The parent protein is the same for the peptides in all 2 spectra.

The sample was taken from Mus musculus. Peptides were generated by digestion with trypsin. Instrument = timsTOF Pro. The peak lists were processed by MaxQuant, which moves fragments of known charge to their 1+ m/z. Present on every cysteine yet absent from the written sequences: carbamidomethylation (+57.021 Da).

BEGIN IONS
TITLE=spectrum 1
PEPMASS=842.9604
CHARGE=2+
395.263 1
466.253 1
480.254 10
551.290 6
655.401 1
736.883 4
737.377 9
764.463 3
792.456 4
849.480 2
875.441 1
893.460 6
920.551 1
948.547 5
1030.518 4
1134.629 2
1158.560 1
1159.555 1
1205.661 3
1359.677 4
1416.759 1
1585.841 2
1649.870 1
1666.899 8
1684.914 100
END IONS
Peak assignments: y(4) at 480.254, y(5) at 551.290, y(6) at 737.377, y(8) at 893.460, y(9) at 1030.518, y(10) at 1159.555, y(12) at 1359.677, y(13)++ at 736.883, y(14) at 1585.841, b(6) at 655.401, b(7) at 792.456, b(8) at 849.480, b(9) at 948.547, b(10) at 1134.629, b(11) at 1205.661, b(13) at 1416.759, b(4)-H2O at 395.263, a(7) at 764.463, a(9) at 920.551, precursor at 1684.914
Proposed peptides:
#1 VLLSLEHGVWAPNLH (99%)

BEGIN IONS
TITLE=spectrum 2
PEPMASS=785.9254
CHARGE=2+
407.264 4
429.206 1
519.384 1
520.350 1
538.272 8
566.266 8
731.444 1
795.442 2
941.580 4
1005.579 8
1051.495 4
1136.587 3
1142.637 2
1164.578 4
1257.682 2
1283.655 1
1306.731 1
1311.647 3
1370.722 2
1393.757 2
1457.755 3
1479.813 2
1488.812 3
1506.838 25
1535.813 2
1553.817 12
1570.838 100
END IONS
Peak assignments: y(3) at 407.264, y(4) at 520.350, y(7) at 795.442, y(9) at 1005.579, y(10) at 1142.637, y(12) at 1370.722, y(13) at 1457.755, b(4) at 429.206, b(5) at 566.266, b(10) at 1051.495, b(11) at 1164.578, b(12) at 1311.647, y(7)-CH4SO at 731.444, y(9)-CH4SO at 941.580, y(12)-CH4SO at 1306.731, y(13)-CH4SO at 1393.757, a(5) at 538.272, a(11) at 1136.587, a(12) at 1283.655, precursor at 1570.838
Proposed peptides:
#1 LSNNHPLGM[+15.9949]AIFLK (99%)

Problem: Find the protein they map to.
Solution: Fatty acid synthase (Fasn, P19096).